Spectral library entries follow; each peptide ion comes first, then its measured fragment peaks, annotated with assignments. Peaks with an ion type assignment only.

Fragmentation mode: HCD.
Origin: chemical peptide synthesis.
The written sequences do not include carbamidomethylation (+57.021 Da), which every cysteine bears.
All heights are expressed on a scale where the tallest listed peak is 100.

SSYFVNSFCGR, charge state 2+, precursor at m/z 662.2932
120.081 2 Imm-F
136.076 28 Imm-Y
147.077 3 a2+
175.071 6 b2+
175.118 2 y1+
219.150 1 internal-FV-CO
232.141 10 y2+
247.144 2 internal-FV
251.104 1 internal-SY
283.144 6 internal-YF-CO
310.140 1 a3+
311.139 10 internal-YF
320.124 38 b3-H2O+
338.135 32 b3+
361.188 1 internal-FVN
392.172 14 y3+
398.171 2 internal-SYF
410.207 4 internal-YFV
420.196 2 y7++
457.208 14 a4+
467.192 6 b4-H2O+
485.204 34 b4+
493.729 8 y8++
497.238 2 internal-SYFV
539.241 21 y4+
556.276 9 a5+
566.261 12 b5-H2O+
566.750 5 y9-NH3++
567.257 5 y9-NH3++ isotope
575.261 36 y9++
584.272 21 b5+
618.776 3 y10++
626.272 31 y5+
653.287 15 precursor-H2O++
653.784 19 precursor-NH3++
680.305 2 b6-H2O+
681.291 2 b6-NH3+
698.315 4 b6+
722.304 3 y6-H2O+
723.290 6 y6-NH3+
740.315 100 y6+
767.335 1 b7-H2O+
768.322 2 b7-NH3+
785.346 3 b7+
821.373 1 y7-H2O+
822.359 5 y7-NH3+
839.383 62 y7+
914.411 1 b8-H2O+
969.427 2 y8-NH3+
986.452 39 y8+
1149.514 6 y9+
Confidence: firm

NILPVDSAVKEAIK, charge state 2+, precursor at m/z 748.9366
129.102 93 y1-H2O+
130.087 14 y1-NH3+
147.113 26 y1+
200.139 100 a2+
228.134 56 b2+
258.145 6 internal-SAV
274.105 7 internal-DSA
312.154 19 internal-PVD
341.219 11 b3+
399.190 7 internal-PVDS
460.280 6 y4+
470.223 14 internal-PVDSA
569.296 13 internal-PVDSAV
578.840 8 y11++
588.373 8 y5+
845.522 6 y8+
960.536 12 y9+
1059.621 6 y10+
1156.659 28 y11+
Confidence: firm

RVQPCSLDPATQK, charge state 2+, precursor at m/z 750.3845
101.070 2 Imm-Q
129.102 7 y1-H2O+
130.086 3 y1-NH3+
147.113 6 y1+
169.096 2 internal-PA
230.114 4 internal-TQ
252.134 3 internal-PAT-H2O
257.161 5 y2-H2O+
258.143 9 y2-NH3+
270.143 3 internal-PAT
275.171 6 y2+
284.126 1 internal-DPA
358.207 1 y3-H2O+
376.218 10 y3+
384.234 10 b3+
398.205 4 internal-PATQ
447.254 2 y4+
526.300 6 y5-H2O+
527.268 6 b9++
544.308 51 y5+
562.772 1 b10++
573.230 4 internal-PCSLD
613.309 2 b11++
641.315 2 b5+
659.334 1 y6+
710.338 2 b6-H2O+
728.351 3 b6+
741.379 6 precursor-H2O++
741.878 8 precursor-NH3++
813.441 3 a7+
841.432 5 b7+
939.434 7 b8-NH3+
956.460 100 b8+
1116.544 2 y10+
1124.557 10 b10+
1197.604 3 a11+
1207.587 6 b11-H2O+
1225.599 6 b11+
1227.579 1 y11-NH3+
1325.649 2 y12-H2O+
1353.663 3 b12+
Confidence: firm